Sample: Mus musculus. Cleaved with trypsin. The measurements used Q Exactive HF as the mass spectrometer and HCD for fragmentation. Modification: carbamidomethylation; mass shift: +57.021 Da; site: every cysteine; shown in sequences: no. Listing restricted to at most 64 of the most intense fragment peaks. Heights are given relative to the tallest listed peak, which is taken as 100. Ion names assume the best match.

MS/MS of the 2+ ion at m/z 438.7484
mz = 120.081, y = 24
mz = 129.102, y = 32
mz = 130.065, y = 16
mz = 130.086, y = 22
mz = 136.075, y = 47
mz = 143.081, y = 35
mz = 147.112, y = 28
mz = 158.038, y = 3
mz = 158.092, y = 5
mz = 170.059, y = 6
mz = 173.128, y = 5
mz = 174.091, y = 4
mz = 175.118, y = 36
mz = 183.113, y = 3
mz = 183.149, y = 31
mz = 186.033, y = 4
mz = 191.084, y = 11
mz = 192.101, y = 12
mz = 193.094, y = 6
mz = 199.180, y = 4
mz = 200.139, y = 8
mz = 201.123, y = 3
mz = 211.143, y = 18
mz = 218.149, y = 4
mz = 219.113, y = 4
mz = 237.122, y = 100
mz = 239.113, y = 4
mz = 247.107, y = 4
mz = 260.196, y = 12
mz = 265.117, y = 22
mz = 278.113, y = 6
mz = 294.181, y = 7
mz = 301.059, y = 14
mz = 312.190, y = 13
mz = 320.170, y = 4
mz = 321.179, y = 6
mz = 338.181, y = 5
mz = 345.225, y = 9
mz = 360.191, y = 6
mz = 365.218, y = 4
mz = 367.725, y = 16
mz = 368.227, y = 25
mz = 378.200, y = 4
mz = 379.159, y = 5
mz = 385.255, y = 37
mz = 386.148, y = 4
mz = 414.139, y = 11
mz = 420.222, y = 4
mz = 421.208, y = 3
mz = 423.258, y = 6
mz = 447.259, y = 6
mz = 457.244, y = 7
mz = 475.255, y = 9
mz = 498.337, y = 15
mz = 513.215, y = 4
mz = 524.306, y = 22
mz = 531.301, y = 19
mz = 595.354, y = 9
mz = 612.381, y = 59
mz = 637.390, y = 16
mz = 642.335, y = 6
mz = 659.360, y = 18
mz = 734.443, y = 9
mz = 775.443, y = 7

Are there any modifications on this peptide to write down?
No modification to report.

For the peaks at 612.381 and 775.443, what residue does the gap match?
The spacing comes out at 163.062. That corresponds to tyrosine (Y), residue mass 163.063.

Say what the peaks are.
y(1) (175.118), y(3) (385.255), y(4) (498.337), y(5) (612.381), y(6) (775.443), b(2) (265.117), b(3) (379.159), y(1)-NH3 (158.092), y(3)-NH3 (368.227), y(5)-NH3 (595.354), b(2)-H2O (247.107), a(2) (237.122), int IP-CO (183.149), int IP (211.143), int YN (278.113), imm(Y) (136.075)

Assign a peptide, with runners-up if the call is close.
TYNIPIR - secure, 99%
Probable second peptide in the scan: AAPLTYIK, charge 2, m/z 438.76; its peaks: b(2) (143.081), y(1) (147.112), y(2) (260.196), y(3) (423.258), y(4) (524.306), y(5) (637.390), y(6) (734.443)